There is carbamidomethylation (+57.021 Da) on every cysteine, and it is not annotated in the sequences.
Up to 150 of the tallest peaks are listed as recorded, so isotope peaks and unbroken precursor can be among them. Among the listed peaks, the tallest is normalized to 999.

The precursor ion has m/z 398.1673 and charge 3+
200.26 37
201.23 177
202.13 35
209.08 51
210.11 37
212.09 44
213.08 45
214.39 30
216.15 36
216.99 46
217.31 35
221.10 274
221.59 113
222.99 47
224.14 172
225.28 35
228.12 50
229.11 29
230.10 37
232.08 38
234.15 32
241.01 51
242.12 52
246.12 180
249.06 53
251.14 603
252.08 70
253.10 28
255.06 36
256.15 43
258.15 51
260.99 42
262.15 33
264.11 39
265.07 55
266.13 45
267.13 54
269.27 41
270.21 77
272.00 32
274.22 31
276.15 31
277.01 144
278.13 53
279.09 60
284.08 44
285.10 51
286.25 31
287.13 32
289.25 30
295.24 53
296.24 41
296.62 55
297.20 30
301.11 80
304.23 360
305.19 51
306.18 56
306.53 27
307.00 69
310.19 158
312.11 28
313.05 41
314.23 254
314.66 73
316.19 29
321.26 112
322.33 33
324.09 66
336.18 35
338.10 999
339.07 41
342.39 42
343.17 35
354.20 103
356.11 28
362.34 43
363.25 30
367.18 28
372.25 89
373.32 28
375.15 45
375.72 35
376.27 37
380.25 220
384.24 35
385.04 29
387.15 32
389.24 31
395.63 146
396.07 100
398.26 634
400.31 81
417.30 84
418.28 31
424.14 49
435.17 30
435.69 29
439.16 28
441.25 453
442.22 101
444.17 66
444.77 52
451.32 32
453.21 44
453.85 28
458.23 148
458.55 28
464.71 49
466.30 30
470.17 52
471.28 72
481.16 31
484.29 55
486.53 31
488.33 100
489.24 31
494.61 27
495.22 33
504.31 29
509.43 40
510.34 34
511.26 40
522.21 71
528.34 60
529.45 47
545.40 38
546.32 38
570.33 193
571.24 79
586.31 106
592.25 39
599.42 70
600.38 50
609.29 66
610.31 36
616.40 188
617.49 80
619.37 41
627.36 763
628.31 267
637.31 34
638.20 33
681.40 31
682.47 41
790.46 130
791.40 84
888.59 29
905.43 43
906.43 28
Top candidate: EGTDYGEHER (prob. 99%)
Theoretical neutral mass: 1191.4792 Da | Precursor mass error: +0.7 ppm | Matched intensity: 23% | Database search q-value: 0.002 | Order not fixed by the main ion series: E1-T3, E9-R10
Matched peaks: 304.23 y2 | 314.23 y5²⁺ | 395.63 y6²⁺ | 441.25 y3 | 442.22 y3 iso1 | 570.33 y4 | 571.24 y4 iso1 | 627.36 y5 | 628.31 y5 iso1 | 790.46 y6 | 791.40 y6 iso1 | 905.43 y7 | 906.43 y7 iso1

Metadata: Digestion of the proteins employed trypsin. Fragment ions were generated by HCD. Fragments were measured at unit resolution, so match them within 0.5 m/z.